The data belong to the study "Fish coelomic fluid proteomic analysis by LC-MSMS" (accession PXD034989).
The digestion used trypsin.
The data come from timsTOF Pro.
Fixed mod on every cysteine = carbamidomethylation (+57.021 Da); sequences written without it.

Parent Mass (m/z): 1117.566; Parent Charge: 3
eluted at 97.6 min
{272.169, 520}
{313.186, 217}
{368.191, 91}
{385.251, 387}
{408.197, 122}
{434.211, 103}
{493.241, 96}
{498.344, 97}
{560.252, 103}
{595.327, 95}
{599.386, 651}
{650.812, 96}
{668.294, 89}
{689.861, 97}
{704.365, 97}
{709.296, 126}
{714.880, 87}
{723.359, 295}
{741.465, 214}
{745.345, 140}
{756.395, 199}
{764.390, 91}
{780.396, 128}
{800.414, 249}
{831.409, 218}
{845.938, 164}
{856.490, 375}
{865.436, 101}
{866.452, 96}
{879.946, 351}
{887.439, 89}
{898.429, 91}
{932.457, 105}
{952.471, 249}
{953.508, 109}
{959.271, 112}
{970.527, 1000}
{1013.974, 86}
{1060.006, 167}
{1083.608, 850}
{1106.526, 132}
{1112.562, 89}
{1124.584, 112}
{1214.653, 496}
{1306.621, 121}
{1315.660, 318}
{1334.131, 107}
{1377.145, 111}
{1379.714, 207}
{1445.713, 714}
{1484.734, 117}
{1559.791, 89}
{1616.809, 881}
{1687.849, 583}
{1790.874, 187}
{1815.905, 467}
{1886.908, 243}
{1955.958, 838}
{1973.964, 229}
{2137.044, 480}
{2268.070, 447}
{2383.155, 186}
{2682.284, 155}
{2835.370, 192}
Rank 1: ALQLDYYHTPLMIGAAGSAYMINDAATILPR
Est. probability: 0.99
Chemical formula: C151H236N38O44S2
Monoisotopic mass: 3349.6839 Da
Bond coverage: 18 of 30
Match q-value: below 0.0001
Measured neutral mass: 3349.676 Da
Residues whose order the peaks leave open: A1-Q3, L4-Y6, Y7-L11, M12-I13, S18-A19, P30-R31
Fragment matches:
y2	272.169
b3	313.186
y3	385.251
internal-YMI	408.197
y4	498.344
y5	599.386
b6	704.365
y7	741.465
b13 2+	780.396
y8	856.490
b16 2+	879.946
y18-H2O 2+	887.439
y9-NH3	953.508
y9	970.527
b20-H2O 2+	1060.006
y10	1083.608
y11	1214.653
b11	1315.660
b13	1559.791
b14	1616.809
b15	1687.849
b17	1815.905
b19-H2O	1955.958
b19	1973.964
b20	2137.044
b21	2268.070
b27-H2O	2835.370